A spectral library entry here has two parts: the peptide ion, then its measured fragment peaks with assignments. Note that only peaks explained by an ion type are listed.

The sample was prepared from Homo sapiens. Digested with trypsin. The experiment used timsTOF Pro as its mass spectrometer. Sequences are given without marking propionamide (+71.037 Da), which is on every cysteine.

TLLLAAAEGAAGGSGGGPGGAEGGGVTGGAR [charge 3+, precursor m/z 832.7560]
215.143 21 b2
328.217 45 b3
340.259 22 LLL internal
343.162 19 AAAE internal
461.251 52 y5
512.344 43 b5
571.784 100 y14++
583.379 33 b6
600.298 27 y15++
617.336 49 y7
648.303 19 y17-H2O++
654.423 54 b7
674.350 41 y8
731.380 84 y9
840.483 19 b9
860.420 87 y10
911.505 19 b10
931.460 96 y11
988.484 75 y12
992.972 20 y26++
1045.509 29 y13
1142.550 83 y14
Certainty: 0.99